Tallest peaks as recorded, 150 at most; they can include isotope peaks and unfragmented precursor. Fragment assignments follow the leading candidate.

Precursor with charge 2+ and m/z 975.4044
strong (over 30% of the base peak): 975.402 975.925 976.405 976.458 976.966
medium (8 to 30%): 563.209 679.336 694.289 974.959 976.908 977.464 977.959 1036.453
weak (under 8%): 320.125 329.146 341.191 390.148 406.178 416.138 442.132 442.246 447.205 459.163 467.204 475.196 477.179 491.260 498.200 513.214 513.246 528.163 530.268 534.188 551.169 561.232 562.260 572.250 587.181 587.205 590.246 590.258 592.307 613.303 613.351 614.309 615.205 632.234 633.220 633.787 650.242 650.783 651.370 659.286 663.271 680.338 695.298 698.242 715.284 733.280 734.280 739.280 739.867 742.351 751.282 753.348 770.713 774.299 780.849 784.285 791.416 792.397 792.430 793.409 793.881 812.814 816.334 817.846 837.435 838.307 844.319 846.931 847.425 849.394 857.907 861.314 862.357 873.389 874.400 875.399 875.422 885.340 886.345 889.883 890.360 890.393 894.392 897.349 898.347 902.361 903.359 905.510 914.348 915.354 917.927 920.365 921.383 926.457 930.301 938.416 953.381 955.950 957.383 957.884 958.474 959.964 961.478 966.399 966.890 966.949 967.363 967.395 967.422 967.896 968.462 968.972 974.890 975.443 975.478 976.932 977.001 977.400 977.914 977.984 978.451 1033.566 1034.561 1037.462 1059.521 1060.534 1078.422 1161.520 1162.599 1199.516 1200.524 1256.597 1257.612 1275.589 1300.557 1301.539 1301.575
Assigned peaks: 320.125 b3, 341.191 y3, 442.246 y4, 563.209 b5, 613.303 y6, 614.309 y6 iso1, 632.234 b6-H2O, 633.220 b6-NH3, 650.242 b6, 650.783 y11++, 694.289 y12++, 733.280 b7-H2O, 734.280 b7-H2O iso1, 742.351 y7, 751.282 b7, 873.389 y8, 874.400 y8 iso1, 875.399 y8 iso2, 902.361 b16++, 914.348 b8, 966.399 p-H2O++, 966.890 p-NH3++, 967.395 p-NH3++ iso1, 967.896 p-NH3++ iso2, 975.402 p++, 1036.453 y9, 1037.462 y9 iso1, 1199.516 y10, 1200.524 y10 iso1, 1300.557 y11
Best candidate: GDFNESTYYMEGNTGHK
Confidence: almost certain
Also possible: -
Mods: none; Chemical formula: C83H116N22O31S; Monoisotopic mass: 1948.7898 Da; Explained intensity: 25%; Observed mass: 1948.794 Da; Specificity: one end was not made by the enzyme

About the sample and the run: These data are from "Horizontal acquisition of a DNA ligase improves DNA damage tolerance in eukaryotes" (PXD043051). The sample analysed here came from Adineta vaga. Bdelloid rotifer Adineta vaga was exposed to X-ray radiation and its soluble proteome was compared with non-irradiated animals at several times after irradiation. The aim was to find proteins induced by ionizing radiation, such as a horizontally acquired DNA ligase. Experimental condition: material: whole animal soluble protein extract. Proteins were proteolysed with trypsin. The instrument was timsTOF Pro.